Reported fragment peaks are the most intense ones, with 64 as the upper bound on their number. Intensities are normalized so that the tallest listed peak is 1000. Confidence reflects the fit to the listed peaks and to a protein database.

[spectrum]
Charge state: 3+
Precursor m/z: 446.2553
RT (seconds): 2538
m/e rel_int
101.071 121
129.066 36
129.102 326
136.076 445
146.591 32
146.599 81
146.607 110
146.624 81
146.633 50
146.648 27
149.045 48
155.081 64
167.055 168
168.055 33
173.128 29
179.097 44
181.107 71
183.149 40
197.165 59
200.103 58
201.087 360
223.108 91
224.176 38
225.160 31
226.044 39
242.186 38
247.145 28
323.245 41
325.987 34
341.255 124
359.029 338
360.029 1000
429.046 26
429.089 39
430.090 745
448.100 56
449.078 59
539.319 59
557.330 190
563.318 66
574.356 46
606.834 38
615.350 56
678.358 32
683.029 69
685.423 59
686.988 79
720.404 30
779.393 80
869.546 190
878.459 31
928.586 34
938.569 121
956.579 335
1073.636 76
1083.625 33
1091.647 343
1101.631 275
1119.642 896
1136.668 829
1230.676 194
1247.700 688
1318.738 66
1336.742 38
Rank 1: KLVSEKLASYQA 99%
Elemental formula: C60H101N15O19
Monoisotopic mass: 1335.7398 Da
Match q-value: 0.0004
Peak assignments: 242.186 -> b2, 341.255 -> b3, 557.330 -> b5, 685.423 -> b6, 869.546 -> b8, 956.579 -> b9, 1119.642 -> b10, 1247.700 -> b11, 200.103 -> y2-H2O, 201.087 -> y2-NH3, 224.176 -> b2-H2O, 225.160 -> b2-NH3, 323.245 -> b3-H2O, 539.319 -> b5-H2O, 938.569 -> b9-H2O, 1101.631 -> b10-H2O, 1230.676 -> b11-NH3, 615.350 -> b11-H2O 2+, 928.586 -> a9, 1091.647 -> a10, 1336.742 -> p, 101.071 -> Q immonium, 136.076 -> Y immonium

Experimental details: The sample was obtained from Homo sapiens. No protease was added before measurement. What were the spectra measured on? Orbitrap Fusion.